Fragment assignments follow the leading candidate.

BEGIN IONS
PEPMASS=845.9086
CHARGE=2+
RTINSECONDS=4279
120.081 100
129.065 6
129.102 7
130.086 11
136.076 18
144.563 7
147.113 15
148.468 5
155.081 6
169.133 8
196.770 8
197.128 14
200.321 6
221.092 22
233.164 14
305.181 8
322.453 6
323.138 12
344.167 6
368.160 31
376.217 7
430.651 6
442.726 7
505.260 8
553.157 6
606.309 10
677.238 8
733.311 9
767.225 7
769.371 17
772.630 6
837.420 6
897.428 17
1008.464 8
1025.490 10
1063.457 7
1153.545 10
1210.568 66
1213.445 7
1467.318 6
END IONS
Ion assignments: imm. F = 120.08, internal-GA = 129.07, y1-H2O+ = 129.10, y1-NH3+ = 130.09, imm. Y = 136.08, y1+ = 147.11, b2+ = 221.09, y3+ = 305.18, b3+ = 368.16, y4+ = 376.22, y5+ = 505.26, y6+ = 606.31, y7+ = 769.37, y8+ = 897.43, y9-NH3+ = 1008.46, y9+ = 1025.49, y11+ = 1153.55, y12+ = 1210.57
Hits: {"YGFIGGAQQYTEASAK": "99%"}
Precursor error: +1.7 ppm; Matched intensity: 69%; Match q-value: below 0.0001

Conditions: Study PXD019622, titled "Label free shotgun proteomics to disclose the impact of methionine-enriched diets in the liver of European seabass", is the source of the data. In terms of species, the sample is from Dicentrarchus labrax. Sample details: material: liver; time: 85 days of feeding. enzyme=trypsin. Instrument = Q Exactive.